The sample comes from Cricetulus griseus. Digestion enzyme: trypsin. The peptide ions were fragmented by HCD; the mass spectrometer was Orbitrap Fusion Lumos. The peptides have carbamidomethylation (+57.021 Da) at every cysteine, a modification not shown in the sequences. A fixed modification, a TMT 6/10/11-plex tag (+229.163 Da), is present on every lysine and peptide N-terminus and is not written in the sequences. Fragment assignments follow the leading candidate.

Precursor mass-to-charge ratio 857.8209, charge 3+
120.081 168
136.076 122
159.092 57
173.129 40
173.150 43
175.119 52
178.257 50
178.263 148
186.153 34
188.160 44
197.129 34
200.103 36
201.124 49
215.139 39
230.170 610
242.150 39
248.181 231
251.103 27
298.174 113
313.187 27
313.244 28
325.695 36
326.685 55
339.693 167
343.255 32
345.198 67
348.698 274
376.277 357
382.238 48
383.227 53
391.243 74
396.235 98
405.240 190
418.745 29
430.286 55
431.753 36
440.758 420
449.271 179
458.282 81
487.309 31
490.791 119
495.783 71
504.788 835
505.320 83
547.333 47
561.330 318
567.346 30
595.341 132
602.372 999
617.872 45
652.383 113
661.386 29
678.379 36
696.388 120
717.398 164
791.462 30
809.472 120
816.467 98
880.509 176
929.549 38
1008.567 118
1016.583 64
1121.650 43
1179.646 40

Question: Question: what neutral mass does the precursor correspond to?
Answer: It is 2570.441 Da, since (m/z − 1.00728) × 3 gives that value.

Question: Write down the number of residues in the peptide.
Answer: 19 amino acid residues.

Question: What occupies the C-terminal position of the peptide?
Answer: The residue is lysine (K).

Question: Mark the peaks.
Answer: 376.277 (y1 +K) | 505.320 (y2 +E) | 602.372 (y3 +P) | 717.398 (y4 +D) | 816.467 (y5 +V) | 929.549 (y6 +L) | 1016.583 (y7 +S) | 1179.646 (y8 +Y) | 345.198 (b1 +D) | 458.282 (b2 +I) | 595.341 (b3 +H) | 298.174 (b3^2) | 696.388 (b4 +T) | 348.698 (b4^2) | 809.472 (b5 +L) | 405.240 (b5^2) | 880.509 (b6 +A) | 440.758 (b6^2) | 1008.567 (b7 +Q) | 504.788 (b7^2) | 1121.650 (b8 +L) | 561.330 (b8^2) | 617.872 (b9^2 +I) | 661.386 (b10^2 +S) | 487.309 (y2-H2O) | 678.379 (b4-H2O) | 339.693 (b4-H2O^2) | 791.462 (b5-H2O) | 396.235 (b5-H2O^2) | 431.753 (b6-H2O^2) | 495.783 (b7-H2O^2) | 652.383 (b10-H2O^2) | 430.286 (a2) | 567.346 (a3) | 173.129 (int. IS-CO) | 197.129 (int. TL-H2O) | 200.103 (int. AQ) | 201.124 (int. IS) | 215.139 (int. TL) | 242.150 (int. QL) | 251.103 (int. YS) | 313.187 (int. LAQ) | 136.076 (Imm-Y) | 230.170 (cleaved tag)

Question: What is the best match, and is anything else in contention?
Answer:
#1 DIHTLAQLISAYSLVDPEK [99%]

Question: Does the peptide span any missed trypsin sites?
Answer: Zero missed sites.